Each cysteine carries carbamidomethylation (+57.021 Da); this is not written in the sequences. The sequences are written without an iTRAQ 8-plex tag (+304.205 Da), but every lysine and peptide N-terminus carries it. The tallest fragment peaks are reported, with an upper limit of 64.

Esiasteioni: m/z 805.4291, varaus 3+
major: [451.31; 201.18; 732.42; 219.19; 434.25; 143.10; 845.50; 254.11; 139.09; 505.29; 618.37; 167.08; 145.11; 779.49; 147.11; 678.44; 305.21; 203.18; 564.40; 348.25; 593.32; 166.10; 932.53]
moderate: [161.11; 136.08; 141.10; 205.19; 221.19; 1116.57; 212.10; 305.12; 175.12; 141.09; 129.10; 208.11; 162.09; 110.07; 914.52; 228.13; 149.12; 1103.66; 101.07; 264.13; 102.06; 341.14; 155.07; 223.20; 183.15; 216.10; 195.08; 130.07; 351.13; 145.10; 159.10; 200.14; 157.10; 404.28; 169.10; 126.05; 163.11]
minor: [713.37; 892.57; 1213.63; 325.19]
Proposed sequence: EALNLSDS[+79.9663]PPNLTNIK
Confidence: near certain
Also possible: none
Modifications: phosphorylation on S8 | Chemical formula: C88[13C]14H173N26[15N]2O36P | Monoisotopic mass: 2413.2715 Da | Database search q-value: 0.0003 | Protein: Protein dead ringer (retn, Q24573) | Organism: Drosophila melanogaster | Precursor neutral mass: 2413.265 Da | Residues the ladder does not order: D7-P9, P10-N11
Ion assignments:
451.31  y1
564.40  y2
678.44  y3
779.49  y4
892.57  y5
1103.66  y7
434.25  b1
505.29  b2
618.37  b3
732.42  b4
845.50  b5
932.53  b6
914.52  b6-H2O
1116.57  b8-H3PO4
1213.63  b9-H3PO4
325.19  PNL internal
102.06  immonium E
305.21  intact tag

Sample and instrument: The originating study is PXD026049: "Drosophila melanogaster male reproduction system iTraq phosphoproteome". The sample comes from Drosophila melanogaster. Conditions of this sample: material: male reproductive system (testis, accessory gland, ejaculatory duct, ejaculatory bulb); extract: TiO2 phosphopeptide enrichment; mixed conditions: Wolbachia wMel-infected and uninfected males, 3 replicates each. Proteins were digested with trypsin. The peptide ions were fragmented by HCD; the mass spectrometer was Q Exactive HF.